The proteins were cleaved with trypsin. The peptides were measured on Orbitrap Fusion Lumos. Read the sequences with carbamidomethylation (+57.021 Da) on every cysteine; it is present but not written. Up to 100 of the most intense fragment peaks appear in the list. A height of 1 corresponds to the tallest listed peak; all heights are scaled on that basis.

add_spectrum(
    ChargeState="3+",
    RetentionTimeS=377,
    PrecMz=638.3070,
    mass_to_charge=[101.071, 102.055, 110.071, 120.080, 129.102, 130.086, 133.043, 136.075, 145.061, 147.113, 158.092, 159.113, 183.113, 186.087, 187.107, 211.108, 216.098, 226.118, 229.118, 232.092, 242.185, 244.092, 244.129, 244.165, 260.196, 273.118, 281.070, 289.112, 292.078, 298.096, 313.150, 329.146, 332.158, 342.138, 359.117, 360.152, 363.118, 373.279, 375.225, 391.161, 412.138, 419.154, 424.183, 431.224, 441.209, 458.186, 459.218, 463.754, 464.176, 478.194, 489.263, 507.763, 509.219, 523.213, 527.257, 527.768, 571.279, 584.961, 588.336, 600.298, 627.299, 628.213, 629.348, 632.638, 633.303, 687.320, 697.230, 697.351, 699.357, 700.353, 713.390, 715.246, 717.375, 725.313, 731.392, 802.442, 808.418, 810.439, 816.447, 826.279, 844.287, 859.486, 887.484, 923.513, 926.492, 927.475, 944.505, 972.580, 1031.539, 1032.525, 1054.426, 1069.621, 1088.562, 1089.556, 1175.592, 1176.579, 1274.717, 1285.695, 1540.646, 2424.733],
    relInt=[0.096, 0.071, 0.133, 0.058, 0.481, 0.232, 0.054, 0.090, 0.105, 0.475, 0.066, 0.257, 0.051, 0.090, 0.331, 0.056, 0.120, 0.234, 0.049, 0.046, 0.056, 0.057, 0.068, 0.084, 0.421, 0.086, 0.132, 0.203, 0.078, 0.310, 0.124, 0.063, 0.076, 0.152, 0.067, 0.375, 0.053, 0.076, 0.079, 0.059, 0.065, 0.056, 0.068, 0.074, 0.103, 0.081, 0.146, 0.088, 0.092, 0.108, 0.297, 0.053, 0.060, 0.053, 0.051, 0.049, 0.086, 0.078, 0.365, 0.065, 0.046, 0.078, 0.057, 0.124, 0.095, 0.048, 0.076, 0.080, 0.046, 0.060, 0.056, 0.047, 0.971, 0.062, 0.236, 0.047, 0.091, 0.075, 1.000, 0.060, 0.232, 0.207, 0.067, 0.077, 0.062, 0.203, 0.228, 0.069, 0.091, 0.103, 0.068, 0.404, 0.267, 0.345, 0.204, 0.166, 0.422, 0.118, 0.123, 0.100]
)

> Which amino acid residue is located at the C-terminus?
K = lysine.

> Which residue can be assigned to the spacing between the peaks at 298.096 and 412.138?
It works out to 114.042, which fits asparagine (N) (residue mass 114.043).

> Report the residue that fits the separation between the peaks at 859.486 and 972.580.
That is a gap of 113.094, so it matches leucine or isoleucine (L/I) (residue mass 113.084).

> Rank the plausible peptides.
CHNTDSEPLKNEDLLK
Estimated probability: 99%
Alternatives: n/a

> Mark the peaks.
147.113 [y1] | 260.196 [y2] | 373.279 [y3] | 731.392 [y6] | 859.486 [y7] | 972.580 [y8] | 1069.621 [y9] | 1285.695 [y11] | 808.418 [y14++] | 584.961 [y15+++] | 298.096 [b2] | 412.138 [b3] | 628.213 [b5] | 715.246 [b6] | 844.287 [b7] | 1054.426 [b9] | 129.102 [y1-H2O] | 130.086 [y1-NH3] | 242.185 [y2-H2O] | 697.230 [b6-H2O] | 826.279 [b7-H2O] | 133.043 [a1] | 632.638 [precursor-NH3+++] | 359.117 [internal-NED] | 697.351 [internal-PLKNED] | 102.055 [Imm-E] | 110.071 [Imm-H]